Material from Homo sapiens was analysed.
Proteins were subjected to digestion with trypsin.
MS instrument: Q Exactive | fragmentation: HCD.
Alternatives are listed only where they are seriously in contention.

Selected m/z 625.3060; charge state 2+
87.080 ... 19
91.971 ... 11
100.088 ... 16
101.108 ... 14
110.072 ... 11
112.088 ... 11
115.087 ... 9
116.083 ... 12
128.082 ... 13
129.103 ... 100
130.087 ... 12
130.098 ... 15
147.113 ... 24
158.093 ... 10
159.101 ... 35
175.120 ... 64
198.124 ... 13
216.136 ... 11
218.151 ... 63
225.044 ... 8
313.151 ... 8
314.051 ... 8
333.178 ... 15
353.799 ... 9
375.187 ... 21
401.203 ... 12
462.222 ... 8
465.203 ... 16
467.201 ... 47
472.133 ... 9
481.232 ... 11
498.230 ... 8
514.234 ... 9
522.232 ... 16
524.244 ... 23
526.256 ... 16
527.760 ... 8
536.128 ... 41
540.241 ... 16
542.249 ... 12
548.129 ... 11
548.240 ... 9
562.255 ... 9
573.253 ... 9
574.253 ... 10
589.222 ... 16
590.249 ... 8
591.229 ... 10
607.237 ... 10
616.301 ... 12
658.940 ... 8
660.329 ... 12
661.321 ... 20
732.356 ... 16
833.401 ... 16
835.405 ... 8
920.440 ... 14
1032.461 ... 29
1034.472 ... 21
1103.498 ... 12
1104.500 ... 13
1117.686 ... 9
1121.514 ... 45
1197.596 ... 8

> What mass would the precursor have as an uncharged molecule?
Neutral mass: 1248.597 Da; formula: (m/z − 1.00728) × 2.

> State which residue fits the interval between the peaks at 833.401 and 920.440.
A residue mass of 87.032, that of serine (S), matches the observed gap of 87.039.

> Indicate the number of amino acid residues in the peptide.
Its length is 12 residues.

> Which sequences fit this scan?
1) KSNSTAAQEDAK, 0.99

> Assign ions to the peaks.
101.108 (a1), 129.103 (y1-H2O), 130.087 (y1-NH3), 147.113 (y1), 198.124 (b2-H2O), 216.136 (b2), 218.151 (y2), 313.151 (b3-NH3), 333.178 (y3), 462.222 (y4), 573.253 (y5-NH3), 616.301 (parent-H2O²⁺), 660.329 (b7), 661.321 (y6), 732.356 (y7), 833.401 (y8), 920.440 (y9), 1032.461 (b10), 1034.472 (y10), 1103.498 (b11), 1104.500 (y11-NH3), 1121.514 (y11)

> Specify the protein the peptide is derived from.
Zinc finger protein 185 (ZNF185, O15231), residues 387 to 398.

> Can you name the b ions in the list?
b2, b7, b10 and b11.

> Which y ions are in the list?
y1, y2, y3, y4, y6, y7, y8, y9, y10 and y11.